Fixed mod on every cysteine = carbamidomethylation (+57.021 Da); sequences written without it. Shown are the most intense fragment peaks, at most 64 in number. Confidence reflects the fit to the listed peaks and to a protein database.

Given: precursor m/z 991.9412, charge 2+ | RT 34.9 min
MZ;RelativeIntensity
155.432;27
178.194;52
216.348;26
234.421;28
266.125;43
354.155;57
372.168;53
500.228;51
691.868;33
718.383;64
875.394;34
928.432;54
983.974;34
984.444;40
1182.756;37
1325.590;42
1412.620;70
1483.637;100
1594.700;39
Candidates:
1) FSHQASGFQCDLTTNNR (90%)
Elemental formula: C82H123N27O29S
Precursor mass error: -1.1 ppm
Bond coverage: 5 of 16
From protein: Poly(A) RNA polymerase, mitochondrial (MTPAP, Q9NVV4)
Neutral mass: 1981.868 Da
Identified fragments:
266.125	internal HQ
354.155	b3-H2O
372.168	b3
500.228	b4
718.383	y6
1325.590	y11
1412.620	y12
1483.637	y13
1594.700	y14-NH3

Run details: Sampled organism(s): Homo sapiens. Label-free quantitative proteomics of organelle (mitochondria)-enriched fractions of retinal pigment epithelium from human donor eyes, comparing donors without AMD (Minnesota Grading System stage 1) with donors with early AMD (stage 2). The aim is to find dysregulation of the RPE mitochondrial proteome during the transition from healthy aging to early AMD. Recorded for this sample: material: retinal pigment epithelium, organelle-enriched fraction; clinical group: early AMD (Minnesota Grading System stage 2). The protein sample was treated with trypsin for digestion. Acquisition was done on Orbitrap Fusion Lumos.